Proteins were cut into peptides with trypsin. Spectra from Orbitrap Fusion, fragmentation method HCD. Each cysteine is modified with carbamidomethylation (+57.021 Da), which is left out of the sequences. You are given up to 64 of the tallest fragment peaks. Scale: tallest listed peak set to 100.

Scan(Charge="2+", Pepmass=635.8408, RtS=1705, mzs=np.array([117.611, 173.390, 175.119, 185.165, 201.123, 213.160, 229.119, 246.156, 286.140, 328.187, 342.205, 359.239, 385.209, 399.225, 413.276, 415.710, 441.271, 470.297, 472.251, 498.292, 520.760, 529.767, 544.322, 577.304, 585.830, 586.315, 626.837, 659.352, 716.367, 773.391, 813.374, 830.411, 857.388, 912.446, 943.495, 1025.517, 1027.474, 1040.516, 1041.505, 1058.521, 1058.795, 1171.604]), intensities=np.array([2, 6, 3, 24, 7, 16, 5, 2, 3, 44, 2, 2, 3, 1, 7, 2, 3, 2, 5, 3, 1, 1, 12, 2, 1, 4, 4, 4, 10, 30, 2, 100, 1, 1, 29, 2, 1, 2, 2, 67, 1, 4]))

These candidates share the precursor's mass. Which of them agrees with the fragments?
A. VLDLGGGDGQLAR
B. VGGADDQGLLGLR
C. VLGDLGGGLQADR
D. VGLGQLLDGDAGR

A.

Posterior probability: 99%
Fragment assignments: 830.411 -> y9, 1058.521 -> y11, 328.187 -> b3, 773.391 -> y8, 943.495 -> y10, 185.165 -> a2, 213.160 -> b2, 544.322 -> y5, 716.367 -> y7, 413.276 -> a4, 201.123 -> LD-28 internal, 229.119 -> LD internal, 472.251 -> y10^2, 659.352 -> y6, 626.837 -> precursor-18^2, 1171.604 -> y12, 175.119 -> y1, 498.292 -> b5, 441.271 -> b4, 286.140 -> DLG internal, 359.239 -> y3, 246.156 -> y2, 1040.516 -> y11-18, 342.205 -> LDL internal, 415.710 -> y9^2, 1041.505 -> y11-17, 577.304 -> y12-18^2, 470.297 -> a5, 1025.517 -> b11, 529.767 -> y11^2, 912.446 -> b10, 399.225 -> LDLG internal, 520.760 -> y11-18^2